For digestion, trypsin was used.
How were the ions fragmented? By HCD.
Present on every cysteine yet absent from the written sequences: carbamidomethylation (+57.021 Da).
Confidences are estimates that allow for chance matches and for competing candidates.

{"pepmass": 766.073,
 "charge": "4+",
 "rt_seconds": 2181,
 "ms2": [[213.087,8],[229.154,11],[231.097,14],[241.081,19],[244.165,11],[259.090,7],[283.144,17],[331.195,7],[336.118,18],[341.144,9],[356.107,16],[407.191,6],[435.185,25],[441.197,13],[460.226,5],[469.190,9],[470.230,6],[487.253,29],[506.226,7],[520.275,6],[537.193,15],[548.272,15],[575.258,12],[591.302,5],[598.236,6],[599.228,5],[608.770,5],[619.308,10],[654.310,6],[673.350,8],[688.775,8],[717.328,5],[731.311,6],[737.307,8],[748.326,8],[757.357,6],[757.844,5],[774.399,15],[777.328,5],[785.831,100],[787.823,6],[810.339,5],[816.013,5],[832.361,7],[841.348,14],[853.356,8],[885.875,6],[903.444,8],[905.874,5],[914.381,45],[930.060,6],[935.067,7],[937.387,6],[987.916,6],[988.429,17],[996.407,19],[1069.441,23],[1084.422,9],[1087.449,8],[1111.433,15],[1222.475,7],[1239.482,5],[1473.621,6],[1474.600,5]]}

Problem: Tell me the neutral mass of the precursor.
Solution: 3060.263 Da, which is the difference m/z − 1.00728 multiplied by 4.

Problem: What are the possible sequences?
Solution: EEDLEDKNNFGAEPPHQN[+0.9840]GECYPNEK (99%)

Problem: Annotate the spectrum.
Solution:
487.253: y4
810.339: y6
996.407: y8
1111.433: y9
1239.482: y10
688.775: y11(2+)
1473.621: y12
737.307: y12(2+)
785.831: y13(2+)
885.875: y15(2+)
914.381: y16(2+)
987.916: y17(2+)
816.013: y21(3+)
935.067: y24(3+)
259.090: b2
1087.449: b9
470.230: y4-NH3
1222.475: y10-NH3
777.328: y13-NH3(2+)
905.874: y16-NH3(2+)
241.081: b2-H2O
356.107: b3-H2O
469.190: b4-H2O
598.236: b5-H2O
841.348: b7-H2O
1069.441: b9-H2O
1474.600: b13-NH3
231.097: a2
341.144: int. PNE
460.226: int. PPHQ
575.258: int. PPHQN[+0.9840]

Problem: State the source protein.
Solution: Heat shock protein 105 kDa (HSPH1, Q92598), residues 825 to 850.

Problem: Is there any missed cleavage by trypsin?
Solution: Missed cleavage count: 1; located after K7.